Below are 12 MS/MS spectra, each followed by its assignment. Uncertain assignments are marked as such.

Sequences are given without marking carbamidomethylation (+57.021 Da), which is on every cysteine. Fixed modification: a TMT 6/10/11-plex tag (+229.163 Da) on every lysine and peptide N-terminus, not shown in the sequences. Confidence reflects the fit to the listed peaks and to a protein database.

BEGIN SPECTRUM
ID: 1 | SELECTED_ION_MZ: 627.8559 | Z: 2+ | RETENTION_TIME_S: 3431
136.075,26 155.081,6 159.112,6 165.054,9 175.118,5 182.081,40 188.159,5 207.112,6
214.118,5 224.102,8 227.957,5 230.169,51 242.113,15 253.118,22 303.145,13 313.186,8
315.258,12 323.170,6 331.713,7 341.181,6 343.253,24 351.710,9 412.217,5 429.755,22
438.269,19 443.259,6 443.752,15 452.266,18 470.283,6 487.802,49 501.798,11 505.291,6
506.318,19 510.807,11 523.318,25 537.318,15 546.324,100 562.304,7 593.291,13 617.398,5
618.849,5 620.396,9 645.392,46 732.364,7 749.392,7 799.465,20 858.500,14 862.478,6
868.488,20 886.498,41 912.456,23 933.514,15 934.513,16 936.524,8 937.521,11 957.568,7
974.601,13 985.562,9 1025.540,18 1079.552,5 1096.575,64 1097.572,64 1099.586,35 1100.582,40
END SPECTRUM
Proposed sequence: DFLSGLAFR
Est. probability: 35%
Alternative assignments: YLEGLQFR - 15%
Peak identities for the leading candidate: y1 at 175.12, intact tag at 230.17, y4 at 506.32, precursor-18^2 at 618.85, b5 at 749.39, b6 at 862.48, b7 at 933.51, b7+i at 934.51

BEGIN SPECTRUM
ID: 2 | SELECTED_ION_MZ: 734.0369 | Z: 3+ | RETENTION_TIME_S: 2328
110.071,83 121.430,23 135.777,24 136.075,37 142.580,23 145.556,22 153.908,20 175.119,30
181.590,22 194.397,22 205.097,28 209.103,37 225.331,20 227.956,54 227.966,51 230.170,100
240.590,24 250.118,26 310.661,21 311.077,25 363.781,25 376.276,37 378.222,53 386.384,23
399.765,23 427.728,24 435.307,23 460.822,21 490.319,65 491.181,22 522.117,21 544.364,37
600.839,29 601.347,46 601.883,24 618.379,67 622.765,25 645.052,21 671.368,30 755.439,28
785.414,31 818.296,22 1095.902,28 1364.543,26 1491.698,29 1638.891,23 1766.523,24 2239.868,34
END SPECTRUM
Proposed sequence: NVNNNGSGCDLAHQNK
Est. probability: 90%
PTMs: only the fixed ones
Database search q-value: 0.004
Order taken from the database: N1-N4, G6-A12
Peak identities: H immonium at 110.07, intact tag at 230.17, y1 at 376.28, y4^2 at 378.22, y2 at 490.32, y3-17 at 601.35, y3 at 618.38, b4 at 671.37, y4 at 755.44, b5 at 785.41

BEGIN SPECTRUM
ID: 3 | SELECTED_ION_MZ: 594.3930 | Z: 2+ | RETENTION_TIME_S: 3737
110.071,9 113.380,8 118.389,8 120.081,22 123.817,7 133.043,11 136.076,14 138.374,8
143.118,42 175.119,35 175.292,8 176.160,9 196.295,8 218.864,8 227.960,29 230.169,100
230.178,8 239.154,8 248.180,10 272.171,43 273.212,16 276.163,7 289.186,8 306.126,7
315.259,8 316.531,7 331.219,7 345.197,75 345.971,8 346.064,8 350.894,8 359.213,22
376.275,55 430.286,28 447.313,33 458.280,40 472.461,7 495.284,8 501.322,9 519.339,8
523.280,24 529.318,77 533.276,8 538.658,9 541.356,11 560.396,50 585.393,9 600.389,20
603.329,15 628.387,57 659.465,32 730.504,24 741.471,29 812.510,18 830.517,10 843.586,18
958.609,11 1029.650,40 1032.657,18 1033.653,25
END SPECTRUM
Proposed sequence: DIAVLAK
Est. probability: 95%
PTMs: only the fixed ones
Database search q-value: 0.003
Order taken from the database: none
Peak identities: intact tag at 230.17, b1 at 345.20, y1 at 376.28, a2 at 430.29, y2 at 447.31, b2 at 458.28, a3 at 501.32, b3 at 529.32, y3 at 560.40, a4 at 600.39, b4 at 628.39, y4 at 659.47, y5 at 730.50, b5 at 741.47, b6 at 812.51, y6 at 843.59

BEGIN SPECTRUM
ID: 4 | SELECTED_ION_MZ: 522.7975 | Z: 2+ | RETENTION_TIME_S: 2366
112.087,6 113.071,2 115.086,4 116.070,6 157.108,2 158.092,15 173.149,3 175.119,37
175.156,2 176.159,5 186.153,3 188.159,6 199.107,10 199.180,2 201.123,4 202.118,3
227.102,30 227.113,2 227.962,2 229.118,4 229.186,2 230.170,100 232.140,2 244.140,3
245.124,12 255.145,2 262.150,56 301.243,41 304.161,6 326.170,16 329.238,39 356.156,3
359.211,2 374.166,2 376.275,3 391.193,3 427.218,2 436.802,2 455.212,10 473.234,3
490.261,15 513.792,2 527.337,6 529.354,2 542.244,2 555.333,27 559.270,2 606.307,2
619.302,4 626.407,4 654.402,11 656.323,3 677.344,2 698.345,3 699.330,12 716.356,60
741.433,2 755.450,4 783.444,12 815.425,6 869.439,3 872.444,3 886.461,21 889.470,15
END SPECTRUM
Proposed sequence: VPEVESR
Est. probability: 95%
PTMs: only the fixed ones
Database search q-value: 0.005
Order taken from the database: none
Peak identities: R-17 immonium at 112.09, y1-18 at 157.11, y1-17 at 158.09, y1 at 175.12, int. PE-28 at 199.11, int. EV-28 at 201.12, int. PE at 227.10, int. EV at 229.12, intact tag at 230.17, y2-18 at 244.14, y2-17 at 245.12, y2 at 262.15, a1 at 301.24, int. PEV at 326.17, b1 at 329.24, y3-17 at 374.17, y3 at 391.19, int. PEVE at 455.21, y4-17 at 473.23, y4 at 490.26, precursor-18^2 at 513.79, a3 at 527.34, int. PEVES at 542.24, b3 at 555.33, y5 at 619.30, a4 at 626.41, b4 at 654.40, y6-18 at 698.35, y6-17 at 699.33, y6 at 716.36, a5 at 755.45, b5 at 783.44

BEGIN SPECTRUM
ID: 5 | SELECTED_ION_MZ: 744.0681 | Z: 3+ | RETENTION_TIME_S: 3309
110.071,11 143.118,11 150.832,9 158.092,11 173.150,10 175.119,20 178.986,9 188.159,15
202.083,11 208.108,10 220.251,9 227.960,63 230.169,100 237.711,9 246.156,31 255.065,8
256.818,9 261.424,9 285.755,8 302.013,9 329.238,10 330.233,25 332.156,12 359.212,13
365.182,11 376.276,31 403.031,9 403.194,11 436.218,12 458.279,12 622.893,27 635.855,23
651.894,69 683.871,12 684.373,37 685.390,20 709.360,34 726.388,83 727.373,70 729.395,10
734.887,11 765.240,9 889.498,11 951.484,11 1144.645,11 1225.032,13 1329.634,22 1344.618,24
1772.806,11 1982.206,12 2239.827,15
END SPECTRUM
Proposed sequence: VEAKPGDDVILNCDAR
Est. probability: 90%
PTMs: only the fixed ones
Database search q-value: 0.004
Order taken from the database: A3-K4, P5-D8, I10-D14
Peak identities: y1-17 at 158.09, y1 at 175.12, intact tag at 230.17, y2 at 246.16, b1 at 329.24, b2 at 458.28, b8^2 at 635.86, b9^2 at 685.39, y15^2 at 951.48, y12 at 1344.62

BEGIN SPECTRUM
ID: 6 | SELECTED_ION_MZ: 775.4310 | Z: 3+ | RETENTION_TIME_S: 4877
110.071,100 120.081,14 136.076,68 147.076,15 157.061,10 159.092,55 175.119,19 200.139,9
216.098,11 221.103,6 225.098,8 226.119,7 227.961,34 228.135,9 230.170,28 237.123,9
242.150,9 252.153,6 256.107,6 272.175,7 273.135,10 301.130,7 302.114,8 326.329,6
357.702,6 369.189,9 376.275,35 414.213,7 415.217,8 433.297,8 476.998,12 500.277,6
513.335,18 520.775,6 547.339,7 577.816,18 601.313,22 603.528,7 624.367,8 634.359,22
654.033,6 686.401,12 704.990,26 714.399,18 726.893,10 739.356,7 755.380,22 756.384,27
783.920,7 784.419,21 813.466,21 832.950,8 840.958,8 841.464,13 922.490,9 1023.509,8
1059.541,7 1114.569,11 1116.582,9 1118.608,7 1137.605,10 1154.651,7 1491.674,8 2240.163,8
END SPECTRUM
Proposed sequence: DAQGLVWDLASGQLQHK
Est. probability: 90%
PTMs: only the fixed ones
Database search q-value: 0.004
Order taken from the database: D1-G4, W7-D8, L9-Q15
Peak identities: H immonium at 110.07, W immonium at 159.09, int. ASG at 216.10, intact tag at 230.17, y1 at 376.28, y2 at 513.34, b4 at 601.31, y3-17 at 624.37, a5 at 686.40, b5 at 714.40, b6 at 813.47, b8 at 1114.57

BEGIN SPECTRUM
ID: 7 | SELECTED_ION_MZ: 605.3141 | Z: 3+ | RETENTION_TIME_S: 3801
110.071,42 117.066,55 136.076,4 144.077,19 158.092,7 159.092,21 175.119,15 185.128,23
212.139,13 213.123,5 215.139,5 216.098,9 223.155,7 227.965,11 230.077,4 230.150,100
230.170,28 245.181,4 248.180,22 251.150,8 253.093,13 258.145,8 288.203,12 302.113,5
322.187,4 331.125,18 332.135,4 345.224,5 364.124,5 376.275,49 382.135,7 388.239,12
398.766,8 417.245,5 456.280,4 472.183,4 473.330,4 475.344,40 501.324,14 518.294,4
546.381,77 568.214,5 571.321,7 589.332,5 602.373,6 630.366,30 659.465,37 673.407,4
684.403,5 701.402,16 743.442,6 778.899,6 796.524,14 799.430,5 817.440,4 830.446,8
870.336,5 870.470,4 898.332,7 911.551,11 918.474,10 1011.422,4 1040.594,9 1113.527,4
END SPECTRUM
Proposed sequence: unknown

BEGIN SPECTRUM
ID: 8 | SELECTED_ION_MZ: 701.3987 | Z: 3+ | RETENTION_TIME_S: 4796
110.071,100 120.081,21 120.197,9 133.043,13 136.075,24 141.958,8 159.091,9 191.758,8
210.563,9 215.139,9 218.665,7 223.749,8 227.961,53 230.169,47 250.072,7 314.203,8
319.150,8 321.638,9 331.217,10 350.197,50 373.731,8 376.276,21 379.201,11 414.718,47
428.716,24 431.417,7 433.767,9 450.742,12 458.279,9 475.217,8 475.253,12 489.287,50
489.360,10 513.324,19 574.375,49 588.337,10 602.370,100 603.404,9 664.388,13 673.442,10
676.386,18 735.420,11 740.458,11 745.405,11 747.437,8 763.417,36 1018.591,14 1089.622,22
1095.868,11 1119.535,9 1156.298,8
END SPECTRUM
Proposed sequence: SPVYSHLAASLTGLSTIR
Est. probability: 90%
PTMs: only the fixed ones
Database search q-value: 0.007
Order taken from the database: S1-V3, A9-L11, T12-R18
Peak identities: H immonium at 110.07, Y immonium at 136.08, intact tag at 230.17, b6^2 at 450.74, b3 at 513.32, b4 at 676.39, a5 at 735.42, b5-18 at 745.41, y7 at 747.44, b5 at 763.42, y10 at 1018.59, y11 at 1089.62

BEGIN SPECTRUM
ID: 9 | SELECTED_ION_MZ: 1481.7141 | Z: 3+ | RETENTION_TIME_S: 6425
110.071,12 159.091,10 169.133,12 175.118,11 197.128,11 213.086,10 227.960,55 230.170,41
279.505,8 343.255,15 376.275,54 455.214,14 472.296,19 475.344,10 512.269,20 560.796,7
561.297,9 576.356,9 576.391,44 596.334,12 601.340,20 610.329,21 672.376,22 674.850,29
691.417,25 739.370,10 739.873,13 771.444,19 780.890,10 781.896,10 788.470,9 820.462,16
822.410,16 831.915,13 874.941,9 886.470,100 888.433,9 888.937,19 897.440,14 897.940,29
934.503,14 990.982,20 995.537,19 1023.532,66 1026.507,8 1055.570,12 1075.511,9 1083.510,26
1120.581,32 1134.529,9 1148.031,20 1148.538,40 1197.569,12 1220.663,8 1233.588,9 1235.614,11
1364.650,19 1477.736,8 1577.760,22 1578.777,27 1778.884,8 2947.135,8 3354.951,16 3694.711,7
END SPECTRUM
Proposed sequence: not identified

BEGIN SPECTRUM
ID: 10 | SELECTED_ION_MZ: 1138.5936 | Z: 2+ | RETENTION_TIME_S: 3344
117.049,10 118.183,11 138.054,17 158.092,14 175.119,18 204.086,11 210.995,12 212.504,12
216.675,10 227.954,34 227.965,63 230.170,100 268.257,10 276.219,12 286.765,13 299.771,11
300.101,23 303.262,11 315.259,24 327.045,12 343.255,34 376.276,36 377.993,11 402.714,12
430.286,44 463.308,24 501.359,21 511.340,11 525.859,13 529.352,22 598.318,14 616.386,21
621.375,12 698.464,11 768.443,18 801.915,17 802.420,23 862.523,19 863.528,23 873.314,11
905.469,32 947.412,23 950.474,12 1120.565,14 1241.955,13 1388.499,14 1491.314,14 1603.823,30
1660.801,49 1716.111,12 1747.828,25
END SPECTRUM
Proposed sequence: ISVSPGGNNGTLEYQQVQR
Est. probability: 85%
PTMs: only the fixed ones
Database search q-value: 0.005
Order taken from the database: P5-L12, E13-Q18
Peak identities: y1-17 at 158.09, y1 at 175.12, intact tag at 230.17, a1 at 315.26, b1 at 343.26, b2 at 430.29, a3 at 501.36, b3-18 at 511.34, b3 at 529.35, b4 at 616.39, y7 at 950.47, y15 at 1660.80, y16 at 1747.83

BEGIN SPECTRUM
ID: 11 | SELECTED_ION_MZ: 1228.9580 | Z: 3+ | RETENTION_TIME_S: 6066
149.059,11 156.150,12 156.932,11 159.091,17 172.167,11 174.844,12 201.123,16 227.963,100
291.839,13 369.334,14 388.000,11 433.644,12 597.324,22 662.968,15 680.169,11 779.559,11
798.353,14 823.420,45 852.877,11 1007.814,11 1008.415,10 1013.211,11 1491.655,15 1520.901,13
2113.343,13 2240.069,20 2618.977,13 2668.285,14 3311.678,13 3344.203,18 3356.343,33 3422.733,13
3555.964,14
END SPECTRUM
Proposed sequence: no reliable match

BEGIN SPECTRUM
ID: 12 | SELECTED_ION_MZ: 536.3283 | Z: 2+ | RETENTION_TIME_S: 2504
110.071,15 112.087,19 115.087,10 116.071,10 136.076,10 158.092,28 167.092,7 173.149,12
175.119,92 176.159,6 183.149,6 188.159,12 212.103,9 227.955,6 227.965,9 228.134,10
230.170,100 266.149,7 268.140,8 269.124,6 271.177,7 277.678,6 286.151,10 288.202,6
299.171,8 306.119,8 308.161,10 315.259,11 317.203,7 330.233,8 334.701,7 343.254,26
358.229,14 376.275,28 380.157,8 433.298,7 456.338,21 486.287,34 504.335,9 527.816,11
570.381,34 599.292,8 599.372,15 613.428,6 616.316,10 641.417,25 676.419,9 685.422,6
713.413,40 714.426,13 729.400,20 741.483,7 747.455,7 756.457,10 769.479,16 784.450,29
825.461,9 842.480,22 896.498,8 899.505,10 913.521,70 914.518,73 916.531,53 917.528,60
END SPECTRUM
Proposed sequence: LINAQQR
Est. probability: 90%
PTMs: only the fixed ones
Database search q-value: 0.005
Order taken from the database: none
Peak identities: R-17 immonium at 112.09, y1-17 at 158.09, y1 at 175.12, intact tag at 230.17, y2-17 at 286.15, int. INA at 299.17, a1 at 315.26, b1 at 343.25, b2 at 456.34, precursor-17^2 at 527.82, b3 at 570.38, y5-17 at 599.29, y5 at 616.32, b4 at 641.42, y6 at 729.40, a5 at 741.48, b5 at 769.48

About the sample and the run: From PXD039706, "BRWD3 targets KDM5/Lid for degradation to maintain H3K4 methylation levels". The sample is from Drosophila melanogaster. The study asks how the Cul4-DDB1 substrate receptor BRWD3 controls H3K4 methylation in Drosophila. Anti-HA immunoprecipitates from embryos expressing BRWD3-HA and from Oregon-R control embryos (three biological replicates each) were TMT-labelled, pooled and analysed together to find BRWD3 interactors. The enzyme used for digestion was trypsin. MS/MS on Orbitrap Fusion, fragmentation by HCD.